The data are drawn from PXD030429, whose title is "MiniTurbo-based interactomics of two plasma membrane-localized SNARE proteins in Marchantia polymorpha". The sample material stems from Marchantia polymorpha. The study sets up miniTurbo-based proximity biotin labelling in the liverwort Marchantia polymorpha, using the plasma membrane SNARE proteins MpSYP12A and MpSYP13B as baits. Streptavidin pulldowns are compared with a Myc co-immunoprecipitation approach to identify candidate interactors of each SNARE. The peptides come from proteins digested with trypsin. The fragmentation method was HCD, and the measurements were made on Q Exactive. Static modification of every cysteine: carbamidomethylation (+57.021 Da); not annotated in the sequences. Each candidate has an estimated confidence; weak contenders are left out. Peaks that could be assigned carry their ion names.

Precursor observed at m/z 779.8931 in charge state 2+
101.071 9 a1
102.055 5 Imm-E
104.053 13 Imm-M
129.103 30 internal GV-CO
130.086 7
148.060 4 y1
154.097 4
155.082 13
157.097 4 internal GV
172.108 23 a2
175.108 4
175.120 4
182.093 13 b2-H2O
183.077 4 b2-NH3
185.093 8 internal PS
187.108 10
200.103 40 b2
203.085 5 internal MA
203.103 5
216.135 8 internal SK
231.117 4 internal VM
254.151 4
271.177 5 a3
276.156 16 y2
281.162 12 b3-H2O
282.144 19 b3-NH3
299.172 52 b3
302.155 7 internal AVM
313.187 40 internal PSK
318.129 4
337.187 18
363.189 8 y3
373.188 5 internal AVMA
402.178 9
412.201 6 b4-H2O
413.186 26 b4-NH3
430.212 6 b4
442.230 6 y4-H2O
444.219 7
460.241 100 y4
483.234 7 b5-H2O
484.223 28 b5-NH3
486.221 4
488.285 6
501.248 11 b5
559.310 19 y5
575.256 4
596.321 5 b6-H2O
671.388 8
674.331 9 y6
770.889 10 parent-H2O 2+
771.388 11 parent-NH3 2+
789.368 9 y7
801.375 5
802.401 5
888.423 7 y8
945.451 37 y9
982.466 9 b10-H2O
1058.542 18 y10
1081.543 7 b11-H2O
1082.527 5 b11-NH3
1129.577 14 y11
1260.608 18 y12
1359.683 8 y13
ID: QAVMAIGVDDVPSKE
Estimated confidence: almost certain, 99%
Modifications: none
Formula: C66H111N17O24S
Theoretical neutral mass: 1557.7709 Da
Mass error: +0.5 ppm
Intensity explained: 86%
Backbone bonds with an ion: 13 of 14
Protein: D-3-phosphoglycerate dehydrogenase (AXG93_1333s1150, A0A176WQX5)
Residues: 597-611
Precursor neutral mass: 1557.772 Da
Cleavage: one end was not made by the enzyme
Stretches of unproven order: Q1-A2